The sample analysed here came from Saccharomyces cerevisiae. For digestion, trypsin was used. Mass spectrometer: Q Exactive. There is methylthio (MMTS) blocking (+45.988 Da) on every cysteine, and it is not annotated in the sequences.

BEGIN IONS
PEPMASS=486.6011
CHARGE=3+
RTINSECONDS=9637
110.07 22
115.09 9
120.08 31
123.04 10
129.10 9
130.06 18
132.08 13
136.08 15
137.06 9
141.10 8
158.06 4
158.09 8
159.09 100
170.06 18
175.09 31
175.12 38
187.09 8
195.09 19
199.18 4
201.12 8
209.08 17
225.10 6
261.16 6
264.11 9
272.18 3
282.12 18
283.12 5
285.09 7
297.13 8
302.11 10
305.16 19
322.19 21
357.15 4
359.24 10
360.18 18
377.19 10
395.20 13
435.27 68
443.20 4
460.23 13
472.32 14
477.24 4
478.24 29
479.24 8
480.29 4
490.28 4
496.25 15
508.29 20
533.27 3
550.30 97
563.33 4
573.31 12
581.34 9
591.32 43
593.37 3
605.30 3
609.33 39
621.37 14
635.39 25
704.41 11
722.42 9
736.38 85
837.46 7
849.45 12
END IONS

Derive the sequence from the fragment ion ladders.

Precursor m/z 486.6011 at 3+ works out to 1456.781 Da neutral mass.

Beginning at water plus a proton (19.018), read the y ions from the C-terminus:
y1 175.12: +156.10 = R
y2 322.19: +147.07 = F
y3 435.27: +113.08 = L/I
y4 550.30: +115.03 = D
y5 736.38: +186.08 = W
y6 849.45: +113.07 = L/I
Difference between MH+ and the last y ion: 608.34 = an unresolved gap

b series, reading in from the N-terminus, initial value a proton (1.007):
b2 195.09: +194.08 = maybe G + H; order not shown
b3 282.12: +87.03 = S
b4 395.20: +113.08 = L/I
b5 496.25: +101.05 = T
b6 609.33: +113.08 = L/I
b7 722.42: +113.09 = L/I

Reading, N- to C-terminus: [194.08]SLTLLWDLFR (unresolved stretches are given as masses). I and L are not distinguished.

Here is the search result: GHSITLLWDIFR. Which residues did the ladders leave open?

194.08 = GH (calculated 194.080)
The whole peptide comes to 1456.783 Da, against 1456.781 measured.

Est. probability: 99%
Matched peaks: 110.07 = immonium H; 120.08 = immonium F; 158.09 = y1-NH3; 159.09 = immonium W; 175.12 = y1; 195.09 = b2; 201.12 = SI internal; 225.10 = HS internal; 261.16 = IF internal; 264.11 = b3-H2O; 282.12 = b3; 302.11 = WD internal; 305.16 = y2-NH3; 322.19 = y2; 360.18 = y5-NH3^2; 377.19 = b4-H2O; 395.20 = b4; 435.27 = y3; 478.24 = b5-H2O; 496.25 = b5; 533.27 = y4-NH3; 550.30 = y4; 581.34 = a6; 591.32 = b6-H2O; 609.33 = b6; 704.41 = b7-H2O; 722.42 = b7; 736.38 = y5; 849.45 = y6